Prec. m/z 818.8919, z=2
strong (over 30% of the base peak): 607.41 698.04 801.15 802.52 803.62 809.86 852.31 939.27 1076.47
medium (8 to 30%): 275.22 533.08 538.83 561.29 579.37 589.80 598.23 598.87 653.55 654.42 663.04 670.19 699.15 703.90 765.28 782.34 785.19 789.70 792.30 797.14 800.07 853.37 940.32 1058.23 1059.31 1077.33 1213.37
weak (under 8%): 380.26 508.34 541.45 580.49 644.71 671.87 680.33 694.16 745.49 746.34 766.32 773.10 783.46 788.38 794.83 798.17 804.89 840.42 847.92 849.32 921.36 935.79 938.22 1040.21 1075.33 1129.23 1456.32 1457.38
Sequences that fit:
- FFEHHSSWAQAQR[Label:13C(6)] (very high)
Elemental formula: C68[13C]6H99N23O20
Calculated mass: 1635.7638 Da
Precursor mass error: +3.3 ppm
Intensity explained: 58%
Backbone bonds with an ion: 11 of 12
Taxon: Mus musculus
Residues the ladder does not order: A11-Q12
Ion assignments:
y3+ 380.26
y4+ 508.34
y5+ 579.37
y6+ 765.28
y7+ 852.31
y8+ 939.27
y9+ 1076.47
y9++ 538.83
y10+ 1213.37
y10++ 607.41
y11++ 671.87
y12++ 745.49
b5+ 698.04
b6+ 785.19
b8+ 1058.23
b9+ 1129.23
b12+ 1456.32
y8-H2O+ 921.36
y10-H2O++ 598.23
b5-H2O+ 680.33
b8-H2O+ 1040.21
a4+ 533.08
a5+ 670.19
b4+ or y5-H2O+ 561.29
parent-H2O++ 809.86
y5+ iso1 580.49
b5+ iso1 699.15
y6+ iso1 766.32
y7+ iso1 853.37
y8+ iso1 940.32
y9+ iso1 1077.33

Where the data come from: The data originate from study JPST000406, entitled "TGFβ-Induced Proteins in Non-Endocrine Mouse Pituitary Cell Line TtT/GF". The sample was prepared from Mus musculus. The study asks which proteins are induced by TGFβ in the mouse pituitary cell line TtT/GF, which has folliculostellate and pericyte-like properties. SILAC was used: vehicle-treated cells in light medium were mixed with heavy-labelled cells treated with TGFβ or with the TGFβ receptor I inhibitor SB431542, in three experiments, with fractionated samples measured twice. Sample conditions: strain: TtT/GF; material: cultured cells; silac mix: vehicle (light) and SB431542 TGFβ receptor I inhibitor (heavy); fraction: fraction 15. Proteins were proteolysed with trypsin. These spectra were measured on LTQ Orbitrap. Fragment masses are of low resolution, good to about 0.5 m/z.